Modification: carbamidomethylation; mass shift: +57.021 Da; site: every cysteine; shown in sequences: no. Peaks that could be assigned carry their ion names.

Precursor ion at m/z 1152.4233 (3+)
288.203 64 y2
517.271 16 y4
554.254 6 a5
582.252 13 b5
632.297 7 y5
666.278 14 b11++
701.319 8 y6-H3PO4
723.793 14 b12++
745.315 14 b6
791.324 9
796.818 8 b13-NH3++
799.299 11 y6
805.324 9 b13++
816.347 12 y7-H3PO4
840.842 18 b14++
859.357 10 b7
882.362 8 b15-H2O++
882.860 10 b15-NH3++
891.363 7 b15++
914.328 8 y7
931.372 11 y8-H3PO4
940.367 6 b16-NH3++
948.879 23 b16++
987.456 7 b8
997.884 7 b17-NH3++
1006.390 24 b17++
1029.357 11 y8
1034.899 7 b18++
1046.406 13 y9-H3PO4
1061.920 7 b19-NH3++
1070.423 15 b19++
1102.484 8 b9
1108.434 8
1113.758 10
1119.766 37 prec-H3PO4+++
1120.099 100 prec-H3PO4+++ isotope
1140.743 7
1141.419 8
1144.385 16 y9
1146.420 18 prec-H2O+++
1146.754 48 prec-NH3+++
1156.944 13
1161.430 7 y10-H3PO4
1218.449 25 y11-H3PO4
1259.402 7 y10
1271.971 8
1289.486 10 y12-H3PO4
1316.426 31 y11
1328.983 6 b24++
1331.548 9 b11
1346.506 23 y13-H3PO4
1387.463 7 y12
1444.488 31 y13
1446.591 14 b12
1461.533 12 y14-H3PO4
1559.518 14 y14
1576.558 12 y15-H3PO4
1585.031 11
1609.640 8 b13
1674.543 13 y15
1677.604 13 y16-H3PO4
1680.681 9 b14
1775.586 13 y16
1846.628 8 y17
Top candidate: DIESHYNKDNDDYATDDGAGDDDDS(ph)DNDLR
Match confidence: 0.98
Modified residues: phosphorylation on S25 | Molecular formula: C133H192N39O68P | Calculated monoisotopic mass: 3454.2502 Da | Precursor error: -0.6 ppm | Protein: Monosaccharide-sensing protein 1 (MSSP1, Q96290) | Position in protein: 346-375 | Organism: Arabidopsis thaliana | Neutral mass: 3454.248 Da | Order not fixed by the main ion series: D1-H5, N10-D11, N27-D28, L29-R30

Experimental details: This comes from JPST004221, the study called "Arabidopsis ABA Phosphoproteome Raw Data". Sample source (organism): Arabidopsis thaliana. Recorded for this sample: strain: Col-0; genotype: wild type; material: root; treatment: abscisic acid (ABA); dose: 50 µM; time: 0 min; extract: phosphopeptide enrichment (HAMMOC). The digestion used trypsin. Mass spectrometer Q Exactive, fragmentation HCD.